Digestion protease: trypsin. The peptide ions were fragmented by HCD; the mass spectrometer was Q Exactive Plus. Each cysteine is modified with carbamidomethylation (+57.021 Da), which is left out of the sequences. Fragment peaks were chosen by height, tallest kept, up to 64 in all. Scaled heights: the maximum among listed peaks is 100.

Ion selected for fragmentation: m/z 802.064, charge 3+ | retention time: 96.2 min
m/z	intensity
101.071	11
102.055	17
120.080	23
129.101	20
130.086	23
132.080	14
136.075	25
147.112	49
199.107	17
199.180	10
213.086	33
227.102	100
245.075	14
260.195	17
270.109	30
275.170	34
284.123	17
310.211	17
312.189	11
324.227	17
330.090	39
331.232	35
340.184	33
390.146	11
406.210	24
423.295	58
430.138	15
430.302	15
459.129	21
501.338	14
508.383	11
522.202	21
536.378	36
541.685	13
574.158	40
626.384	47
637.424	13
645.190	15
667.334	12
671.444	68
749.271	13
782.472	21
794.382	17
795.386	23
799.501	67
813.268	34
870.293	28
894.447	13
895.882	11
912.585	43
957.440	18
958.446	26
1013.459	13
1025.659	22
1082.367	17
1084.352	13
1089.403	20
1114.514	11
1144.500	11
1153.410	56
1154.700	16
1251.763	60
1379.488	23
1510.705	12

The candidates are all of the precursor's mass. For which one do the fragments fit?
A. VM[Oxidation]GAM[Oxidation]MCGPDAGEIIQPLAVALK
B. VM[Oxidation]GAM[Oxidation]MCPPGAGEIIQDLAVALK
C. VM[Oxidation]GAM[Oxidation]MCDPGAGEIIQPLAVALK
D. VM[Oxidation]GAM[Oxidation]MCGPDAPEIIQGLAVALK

D
Matched b and y fragment ions: 12 for A, 7 for B, 11 for C and 18 for D.

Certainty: 85%
Next best: VMGAM[Oxidation]M[Oxidation]CGPDAPEIIQGLAVALK, probability 5%
Labelled peaks, taking the likeliest candidate: y1 (147.112), y2 (260.195), y3 (331.232), y4 (430.302), y5 (501.338), y7 (671.444), y8 (799.501), y9 (912.585), y10 (1025.659), y11 (1154.700), y12 (1251.763), y12^2+ (626.384), b5 (522.202), b7 (813.268), b8 (870.293), b10 (1082.367), b11 (1153.410), b13 (1379.488), y1-18 (129.101), y1-17 (130.086), y8-17 (782.472), b7-64 (749.271), int(PE-28) (199.107), int(PD) (213.086), int(PE) (227.102), int(GPD) (270.109), int(PDA) (284.123), int(PEI) (340.184), int(CGPD) (430.138), immonium Q (101.071), immonium E (102.055)